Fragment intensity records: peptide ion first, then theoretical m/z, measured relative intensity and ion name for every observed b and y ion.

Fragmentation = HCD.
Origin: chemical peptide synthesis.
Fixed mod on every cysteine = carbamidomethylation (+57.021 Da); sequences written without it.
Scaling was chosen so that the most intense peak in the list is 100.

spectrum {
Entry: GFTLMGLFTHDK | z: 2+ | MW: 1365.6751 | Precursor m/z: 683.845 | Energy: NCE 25
mass;I;ion
147.113;4.0;y1
205.097;13.0;b2
262.140;10.0;y2
306.145;50.0;b3
399.199;10.0;y3
419.229;24.0;b4
474.734;7.0;y8++
500.246;16.0;y4
531.276;15.0;y9++
550.269;10.0;b5
581.800;52.0;y10++
607.291;3.0;b6
647.315;26.0;y5
655.334;4.0;y11++
720.375;4.0;b7
760.399;12.0;y6
817.420;100.0;y7
867.443;2.0;b8
948.461;79.0;y8
968.491;1.0;b9
1061.545;23.0;y9
1105.550;3.0;b10
1162.593;15.0;y10
1220.577;4.0;b11
}

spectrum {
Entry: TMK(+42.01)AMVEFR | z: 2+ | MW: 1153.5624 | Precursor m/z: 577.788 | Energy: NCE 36
mass;I;ion
175.119;16.0;y1
233.095;8.0;b2
322.187;40.0;y2
403.201;19.0;b3
451.230;12.0;y3
461.744;3.0;y7++
474.238;3.0;b4
550.298;19.0;y4
681.339;52.0;y5
752.376;100.0;y6
922.482;81.0;y7
1053.522;3.0;y8
}

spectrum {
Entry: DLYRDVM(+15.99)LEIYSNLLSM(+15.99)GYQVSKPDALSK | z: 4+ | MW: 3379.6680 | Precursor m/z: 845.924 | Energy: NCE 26
mass;I;ion
147.113;4.3;y1
229.118;5.7;b2
234.145;7.1;y2
347.229;2.9;y3
381.693;1.4;b6++
418.266;8.6;y4
455.210;32.9;b7++
472.774;1.4;y9++
511.752;24.3;b8++
536.803;4.3;y10++
548.283;4.3;b4
576.274;55.7;b9++
630.346;27.1;y6
632.816;30.0;b10++
646.846;8.6;y12++
663.310;4.3;b5
706.358;4.3;y19+++
714.347;12.9;b11++
720.364;17.1;y13++
757.863;7.1;b12++
758.441;4.3;y7
762.378;15.7;b6
763.880;74.3;y14++
814.885;4.3;b13++
820.422;100.0;y15++
871.427;38.6;b14++
876.964;25.7;y16++
909.413;31.4;b7
933.985;38.6;y17++
944.541;7.1;y9
977.501;62.8;y18++
1022.498;22.9;b8
1051.526;12.9;y27+++
1059.033;52.9;y19++
1072.600;4.3;y10
1115.575;22.9;y20++
1151.540;72.9;b9
1180.096;5.7;y21++
1235.663;2.9;y11
1236.638;4.3;y22++
1264.624;38.6;b10
1292.684;4.3;y12
1427.688;4.3;b11
1514.720;2.9;b12
1526.752;2.9;y14
}

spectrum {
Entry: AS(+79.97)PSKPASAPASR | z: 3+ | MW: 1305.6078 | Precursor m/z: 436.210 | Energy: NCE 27
mass;I;ion
175.119;2.0;y1
215.624;69.0;y4++
239.043;15.0;b2
251.143;5.0;y5++
262.151;3.0;y2
333.188;14.0;y3
378.704;7.0;y8++
430.241;100.0;y4
442.751;8.0;y9++
486.267;9.0;y10++
501.278;10.0;y5
534.793;31.0;y11++
588.310;12.0;y6
618.293;1.0;y12++
659.347;5.0;y7
756.400;62.0;y8
877.382;1.0;b9
971.527;2.0;y10
}

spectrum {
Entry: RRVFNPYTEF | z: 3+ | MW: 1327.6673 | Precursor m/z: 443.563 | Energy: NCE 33
mass;I;ion
157.108;2.0;b2++
166.086;100.0;y1
280.177;3.0;b4++
313.210;3.0;b2
337.198;63.0;b5++
385.725;45.0;b6++
467.256;51.0;b7++
517.780;29.0;b8++
582.301;45.0;b9++
673.389;8.0;b5
}

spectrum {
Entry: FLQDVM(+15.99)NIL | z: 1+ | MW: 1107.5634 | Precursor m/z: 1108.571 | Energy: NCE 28
mass;I;ion
245.186;4.0;y2
261.160;9.0;b2
359.229;3.0;y3
389.218;19.0;b3
504.245;61.0;b4
506.264;30.0;y4
603.314;49.0;b5
605.333;4.0;y5
750.349;47.0;b6
848.418;9.0;y7
864.392;53.0;b7
977.476;100.0;b8
}

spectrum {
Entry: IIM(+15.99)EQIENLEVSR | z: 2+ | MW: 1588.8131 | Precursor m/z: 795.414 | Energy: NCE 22
mass;I;ion
175.119;5.9;y1
227.175;11.8;b2
262.151;41.2;y2
361.219;29.4;y3
374.211;35.3;b3
490.262;29.4;y4
503.253;11.8;b4
603.346;11.8;y5
631.312;35.3;b5
682.330;100.0;y11++
717.389;29.4;y6
738.872;17.7;y12++
744.396;41.2;b6
846.432;70.6;y7
873.439;11.8;b7
959.516;47.1;y8
1087.574;23.5;y9
1100.566;23.5;b9
1216.617;35.3;y10
1229.608;11.8;b10
1328.677;11.8;b11
1363.652;11.8;y11
}

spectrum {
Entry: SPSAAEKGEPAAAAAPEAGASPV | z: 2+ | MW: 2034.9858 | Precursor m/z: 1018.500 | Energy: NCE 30
mass;I;ion
185.092;9.0;b2
215.139;100.0;y2
302.171;31.0;y3
414.198;4.0;b5
501.267;9.0;y6
543.241;9.0;b6
584.286;14.0;b13++
619.804;14.0;b14++
655.323;12.0;b15++
671.336;5.0;b7
727.362;37.0;y8
728.357;19.0;b8
798.399;10.0;y9
832.400;4.0;b19++
857.400;30.0;b9
911.434;5.0;b21++
1025.490;5.0;b11
1096.527;8.0;b12
1167.564;10.0;b13
1179.600;4.0;y14
1238.601;19.0;b14
1309.638;53.0;b15
1535.734;4.0;b17
1606.771;5.0;b18
}

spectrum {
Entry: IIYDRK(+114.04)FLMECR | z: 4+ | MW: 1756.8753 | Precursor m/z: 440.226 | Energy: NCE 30
mass;I;ion
175.119;18.0;y1
227.175;19.0;b2
298.120;3.0;y4++
335.150;46.0;y2
354.662;2.0;y5++
464.192;78.0;y3
511.243;13.0;y10+++
548.938;4.0;y11+++
595.233;97.0;y4
627.316;15.0;y8++
684.829;64.0;y9++
708.317;36.0;y5
712.374;41.0;b10++
766.361;100.0;y10++
855.385;7.0;y6
1050.573;6.0;b7
}

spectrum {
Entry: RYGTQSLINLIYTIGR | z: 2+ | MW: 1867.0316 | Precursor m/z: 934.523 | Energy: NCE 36
mass;I;ion
175.119;100.0;y1
232.140;30.0;y2
345.224;32.0;y3
446.272;11.0;y4
460.253;34.0;b8++
478.241;9.0;b4
517.275;27.0;b9++
573.817;61.0;b10++
609.336;32.0;y5
722.420;16.0;y6
806.416;44.0;b7
919.500;47.0;b8
949.547;27.0;y8
1033.542;60.0;b9
1062.631;31.0;y9
1146.627;59.0;b10
1175.715;11.0;y10
1259.711;42.0;b11
1262.747;38.0;y11
1422.774;9.0;b12
}